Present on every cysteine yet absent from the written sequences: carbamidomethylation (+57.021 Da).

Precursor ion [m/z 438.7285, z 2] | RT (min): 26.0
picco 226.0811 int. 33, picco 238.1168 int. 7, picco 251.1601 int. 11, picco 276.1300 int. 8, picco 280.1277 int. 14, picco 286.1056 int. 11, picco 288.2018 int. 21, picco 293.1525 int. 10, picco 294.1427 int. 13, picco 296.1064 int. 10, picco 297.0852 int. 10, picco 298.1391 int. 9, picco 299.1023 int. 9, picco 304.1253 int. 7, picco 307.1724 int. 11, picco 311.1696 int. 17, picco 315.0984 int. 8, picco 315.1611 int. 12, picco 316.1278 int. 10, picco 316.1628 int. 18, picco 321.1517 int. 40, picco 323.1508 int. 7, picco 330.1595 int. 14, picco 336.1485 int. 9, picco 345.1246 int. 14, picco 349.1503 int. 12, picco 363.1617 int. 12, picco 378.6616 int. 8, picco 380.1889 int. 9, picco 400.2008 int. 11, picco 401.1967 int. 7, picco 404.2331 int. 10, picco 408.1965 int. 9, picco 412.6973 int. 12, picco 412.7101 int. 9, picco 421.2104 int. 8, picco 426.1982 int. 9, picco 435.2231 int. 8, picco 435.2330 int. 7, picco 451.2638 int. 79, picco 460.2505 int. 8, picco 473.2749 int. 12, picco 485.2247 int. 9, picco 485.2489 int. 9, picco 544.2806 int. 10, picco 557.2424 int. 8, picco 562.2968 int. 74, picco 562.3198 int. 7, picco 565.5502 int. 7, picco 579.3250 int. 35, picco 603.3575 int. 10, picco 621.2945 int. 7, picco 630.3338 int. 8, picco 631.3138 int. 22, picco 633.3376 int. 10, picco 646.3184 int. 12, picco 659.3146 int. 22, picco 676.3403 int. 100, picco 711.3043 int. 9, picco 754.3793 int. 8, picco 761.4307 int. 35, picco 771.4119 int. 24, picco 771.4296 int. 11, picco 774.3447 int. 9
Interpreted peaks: 288.2018 is y2; 451.2638 is y3; 579.3250 is y4; 761.4307 is y6; 298.1391 is b3; 426.1982 is b4; 562.2968 is y4-17; 630.3338 is y5-18; 631.3138 is y5-17; 316.1628 is y5-17^2+; 280.1277 is b3-18; 311.1696 is LS[Dehydrated]Q internal
Candidate: DLS[Dehydrated]QYIR
Confidence in the match: good
Lower-ranked matches: nothing close
Modified residues: dehydration on S3
Elemental formula: C39H61N11O12
Theoretical neutral mass: 875.4501 Da
Precursor error: -8.7 ppm
Explained intensity: 34%
Bonds covered: 4 of 6
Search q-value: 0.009

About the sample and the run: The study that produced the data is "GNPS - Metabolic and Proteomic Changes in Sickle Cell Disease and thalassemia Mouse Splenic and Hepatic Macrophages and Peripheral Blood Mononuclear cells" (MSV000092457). Source organism: Mus musculus. Conditions of this sample: material: spleen macrophages; health: beta-thalassemia; genotype: Hbbth3/+ (heterozygous beta1/beta2 globin deletion). Proteolytic enzyme: trypsin. The experiment used timsTOF Pro 2 as its mass spectrometer.